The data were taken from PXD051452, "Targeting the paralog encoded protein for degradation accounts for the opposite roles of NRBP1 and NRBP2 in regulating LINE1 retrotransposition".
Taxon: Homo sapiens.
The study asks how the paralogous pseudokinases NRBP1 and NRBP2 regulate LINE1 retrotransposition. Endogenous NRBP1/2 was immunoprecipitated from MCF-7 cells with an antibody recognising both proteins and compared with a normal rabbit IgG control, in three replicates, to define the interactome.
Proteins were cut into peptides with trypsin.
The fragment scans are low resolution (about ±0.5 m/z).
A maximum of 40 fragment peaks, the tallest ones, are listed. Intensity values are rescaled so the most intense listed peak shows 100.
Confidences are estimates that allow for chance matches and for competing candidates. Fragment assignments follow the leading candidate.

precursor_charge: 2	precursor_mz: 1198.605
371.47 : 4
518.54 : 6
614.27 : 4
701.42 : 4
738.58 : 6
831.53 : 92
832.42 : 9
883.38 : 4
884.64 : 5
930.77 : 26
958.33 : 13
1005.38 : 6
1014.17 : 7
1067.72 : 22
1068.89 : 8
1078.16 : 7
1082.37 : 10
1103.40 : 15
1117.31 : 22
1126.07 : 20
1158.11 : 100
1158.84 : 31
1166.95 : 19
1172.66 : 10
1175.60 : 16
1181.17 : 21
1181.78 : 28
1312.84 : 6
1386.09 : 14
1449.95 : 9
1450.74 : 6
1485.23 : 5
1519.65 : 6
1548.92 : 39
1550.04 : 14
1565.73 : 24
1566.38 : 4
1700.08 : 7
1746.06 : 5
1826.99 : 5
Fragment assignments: 831.53 y7, 930.77 y8, 1067.72 y9, 1826.99 y16, 1014.17 y18++, 1078.16 y20++, 1565.73 b15, 1005.38 y18-H2O++, 738.58 b8-NH3, 884.64 b9-H2O, 1312.84 b13-NH3, 1449.95 b14-NH3, 1548.92 b15-NH3, 832.42 y7 iso1, 1068.89 y9 iso1, 1550.04 b15-NH3 iso1
Proposed peptides:
1) QIGAISQGM(ox)SVQLHVPYSEHAK (90%)
PTMs: oxidation on M9
Chemical formula: C104H166N30O33S
Calculated mass: 2395.1954 Da
Bonds covered: 6 of 21
From protein: Nuclear receptor corepressor 2 (NCOR2, Q9Y618)
Residues: 1121-1142
Order not fixed by the main ion series: Q1-I2, G3-A4, I5-S6, Q7-L13, P16-K22